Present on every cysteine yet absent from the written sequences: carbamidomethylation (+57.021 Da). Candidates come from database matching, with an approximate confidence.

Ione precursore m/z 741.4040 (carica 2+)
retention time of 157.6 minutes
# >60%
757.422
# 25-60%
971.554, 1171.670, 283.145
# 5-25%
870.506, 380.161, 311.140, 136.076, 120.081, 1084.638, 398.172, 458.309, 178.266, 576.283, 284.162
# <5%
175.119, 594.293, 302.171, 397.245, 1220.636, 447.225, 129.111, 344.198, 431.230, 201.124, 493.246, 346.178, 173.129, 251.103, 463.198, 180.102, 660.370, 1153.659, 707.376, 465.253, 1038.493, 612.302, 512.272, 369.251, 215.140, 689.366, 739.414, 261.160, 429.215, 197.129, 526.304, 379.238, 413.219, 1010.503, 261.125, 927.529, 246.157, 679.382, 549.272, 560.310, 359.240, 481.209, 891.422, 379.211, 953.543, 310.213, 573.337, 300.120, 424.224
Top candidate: FYSLTIPSDVLAR
Reliability: 99%
Mods: none | Error: +0.6 ppm | Share of listed intensity explained: 84% | Backbone bonds with an ion: 11 of 12 | Taxon: Rhizobium etli | Neutral mass: 1480.793 Da | Residues whose order the peaks leave open: F1-Y2
Peaks accounted for: y1 = 175.119; y2 = 246.157; y3 = 359.240; y4 = 458.309; y5 = 573.337; y6 = 660.370; y7 = 757.422; y7^2+ = 379.211; y8 = 870.506; y9 = 971.554; y10 = 1084.638; y11 = 1171.670; b2 = 311.140; b3 = 398.172; b5 = 612.302; y7-H2O = 739.414; y9-H2O = 953.543; y11-H2O = 1153.659; b3-H2O = 380.161; b4-H2O = 493.246; b5-H2O = 594.293; b6-H2O = 707.376; a2 = 283.145; int(SL-CO) = 173.129; int(LT-H2O) = 197.129; int(SL) = 201.124; int(LT) = 215.140; int(YS) = 251.103; int(SLT-H2O) = 284.162; int(PSD) = 300.120; int(SLT) = 302.171; int(PSDVL) = 512.272; imm F = 120.081; imm Y = 136.076

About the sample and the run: The sample derives from Rhizobium etli CFN 42. Enzyme used for proteolysis: trypsin. Fragmentation was carried out by HCD, with LTQ as the instrument.